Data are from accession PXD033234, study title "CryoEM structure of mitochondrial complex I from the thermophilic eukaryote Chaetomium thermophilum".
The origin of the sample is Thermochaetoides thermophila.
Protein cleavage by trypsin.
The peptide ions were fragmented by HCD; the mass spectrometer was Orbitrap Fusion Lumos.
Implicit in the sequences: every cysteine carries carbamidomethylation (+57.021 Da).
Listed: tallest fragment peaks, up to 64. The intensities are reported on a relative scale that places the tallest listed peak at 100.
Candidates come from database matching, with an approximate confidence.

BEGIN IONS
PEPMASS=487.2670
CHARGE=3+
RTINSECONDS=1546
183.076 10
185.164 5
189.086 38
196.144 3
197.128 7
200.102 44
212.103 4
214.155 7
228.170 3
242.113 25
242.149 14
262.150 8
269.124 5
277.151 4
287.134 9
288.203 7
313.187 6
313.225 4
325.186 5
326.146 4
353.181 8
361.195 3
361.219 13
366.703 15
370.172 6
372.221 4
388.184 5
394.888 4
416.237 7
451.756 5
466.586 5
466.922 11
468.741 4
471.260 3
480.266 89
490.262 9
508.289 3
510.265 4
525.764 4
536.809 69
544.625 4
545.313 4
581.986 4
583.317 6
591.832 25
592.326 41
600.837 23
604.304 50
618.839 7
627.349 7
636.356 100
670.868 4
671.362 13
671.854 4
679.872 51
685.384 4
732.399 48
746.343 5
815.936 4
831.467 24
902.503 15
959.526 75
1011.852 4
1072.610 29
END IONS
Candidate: TSAQIGAVKNEVSR
Est. probability: 99%
Modified residues: none; Precursor error: +0.1 ppm; Matched intensity: 86%; Protein match: EDC4-like protein pdc1 beta-propeller domain-containing protein (CTHT_0007720, G0RYS4); Residues: 1265-1278; Neutral mass: 1458.779 Da; Residues whose order the peaks leave open: S13-R14
Annotated peaks: 189.086 -> b2 | 200.102 -> AQ internal | 214.155 -> QI-CO internal | 228.170 -> VK internal | 242.113 -> b3-H2O | 242.149 -> QI internal | 262.150 -> y2 | 269.124 -> SAQ-H2O internal | 287.134 -> SAQ internal | 313.187 -> AQI internal | 361.219 -> y3 | 366.703 -> y6 2+ | 370.172 -> b4-H2O | 388.184 -> b4 | 416.237 -> y7 2+ | 451.756 -> y8 2+ | 471.260 -> y9-H2O 2+ | 480.266 -> y9 2+ | 490.262 -> y4 | 536.809 -> y10 2+ | 591.832 -> y11-H2O 2+ | 592.326 -> y11-NH3 2+ | 600.837 -> y11 2+ | 604.304 -> y5 | 627.349 -> y12-H2O 2+ | 636.356 -> y12 2+ | 670.868 -> y13-H2O 2+ | 671.362 -> y13-NH3 2+ | 679.872 -> y13 2+ | 732.399 -> y6 | 831.467 -> y7 | 902.503 -> y8 | 959.526 -> y9 | 1072.610 -> y10